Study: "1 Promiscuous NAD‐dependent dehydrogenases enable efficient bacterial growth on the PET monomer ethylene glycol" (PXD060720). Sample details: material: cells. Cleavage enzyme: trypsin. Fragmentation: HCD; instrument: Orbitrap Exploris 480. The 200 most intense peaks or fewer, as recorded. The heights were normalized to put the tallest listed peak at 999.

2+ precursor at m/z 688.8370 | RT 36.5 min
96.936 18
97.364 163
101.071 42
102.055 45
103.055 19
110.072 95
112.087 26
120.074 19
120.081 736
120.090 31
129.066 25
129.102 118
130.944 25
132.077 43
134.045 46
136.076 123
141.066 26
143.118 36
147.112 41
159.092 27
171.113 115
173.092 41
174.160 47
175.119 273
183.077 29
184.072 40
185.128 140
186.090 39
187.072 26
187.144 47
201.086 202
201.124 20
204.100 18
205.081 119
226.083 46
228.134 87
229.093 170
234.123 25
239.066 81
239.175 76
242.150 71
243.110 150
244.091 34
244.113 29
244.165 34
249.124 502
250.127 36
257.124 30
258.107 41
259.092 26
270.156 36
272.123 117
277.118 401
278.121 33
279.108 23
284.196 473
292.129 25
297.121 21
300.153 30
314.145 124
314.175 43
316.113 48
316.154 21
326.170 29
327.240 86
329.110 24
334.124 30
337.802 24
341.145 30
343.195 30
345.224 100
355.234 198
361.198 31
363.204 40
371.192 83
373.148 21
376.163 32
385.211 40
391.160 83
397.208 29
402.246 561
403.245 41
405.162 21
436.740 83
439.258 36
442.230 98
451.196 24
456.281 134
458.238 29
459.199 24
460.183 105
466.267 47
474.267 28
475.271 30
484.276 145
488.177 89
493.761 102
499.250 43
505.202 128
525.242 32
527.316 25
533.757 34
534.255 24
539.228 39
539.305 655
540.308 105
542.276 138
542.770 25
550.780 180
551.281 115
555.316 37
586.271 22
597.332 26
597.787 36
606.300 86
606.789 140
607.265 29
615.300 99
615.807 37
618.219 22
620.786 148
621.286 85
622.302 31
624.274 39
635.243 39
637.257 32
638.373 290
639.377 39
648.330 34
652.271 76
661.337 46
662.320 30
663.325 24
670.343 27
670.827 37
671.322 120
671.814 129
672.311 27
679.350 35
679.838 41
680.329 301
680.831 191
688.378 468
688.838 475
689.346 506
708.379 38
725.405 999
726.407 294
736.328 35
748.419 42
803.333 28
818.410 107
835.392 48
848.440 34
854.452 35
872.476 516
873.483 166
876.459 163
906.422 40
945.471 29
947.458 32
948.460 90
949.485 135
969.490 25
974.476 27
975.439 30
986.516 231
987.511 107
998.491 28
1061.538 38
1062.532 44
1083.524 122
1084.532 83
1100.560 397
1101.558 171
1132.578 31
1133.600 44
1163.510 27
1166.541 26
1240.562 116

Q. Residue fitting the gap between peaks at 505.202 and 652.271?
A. The residue mass of phenylalanine (F) is 147.068, which matches the gap of 147.069.

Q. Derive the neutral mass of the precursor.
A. 1375.659 Da, where the mass equals 2 times (m/z − 1.00728).

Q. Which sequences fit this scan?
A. FENNFSVHGGIR
ID confidence: 99%

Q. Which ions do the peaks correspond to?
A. 102.06 is imm. E; 110.07 is imm. H; 112.09 is imm. R-NH3; 120.08 is imm. F; 143.12 is int. GI-CO; 171.11 is int. GI; 175.12 is y1; 226.08 is int. EN-H2O; 228.13 is int. GGI; 229.09 is int. NN; 244.09 is int. EN; 249.12 is a2; 250.13 is a2 M+1; 277.12 is b2; 278.12 is b2 M+1; 345.22 is y3; 363.20 is y7^2; 373.15 is b3-H2O; 376.16 is int. NNF; 391.16 is b3; 402.25 is y4; 403.25 is y4 M+1; 436.74 is y8^2; 488.18 is b4-NH3; 493.76 is y9^2; 505.20 is b4; 539.31 is y5; 540.31 is y5 M+1; 550.78 is y10^2; 551.28 is y10^2 M+1; 606.30 is y11-H2O^2; 606.79 is y11-NH3^2; 615.30 is y11^2; 615.81 is y11^2 M+1; 624.27 is a5; 635.24 is b5-NH3; 638.37 is y6; 639.38 is y6 M+1; 652.27 is b5; 679.84 is precursor-H2O^2; 680.33 is precursor-NH3^2; 680.83 is precursor-NH3^2 M+1; 688.84 is precursor^2; 708.38 is y7-NH3; 725.41 is y7; 726.41 is y7 M+1; 872.48 is y8; 873.48 is y8 M+1; 969.49 is y9-NH3; 975.44 is b8; 986.52 is y9; 987.51 is y9 M+1; 1083.52 is y10-NH3; 1084.53 is y10-NH3 M+1; 1100.56 is y10; 1101.56 is y10 M+1

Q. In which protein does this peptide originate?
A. Membrane protein involved in aromatic hydrocarbon degradation (Pden_0590, A1AZK8), residues 127 to 138.

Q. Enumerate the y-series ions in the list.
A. y1, y3, y4, y5, y6, y7, y8, y9, y10 and y11.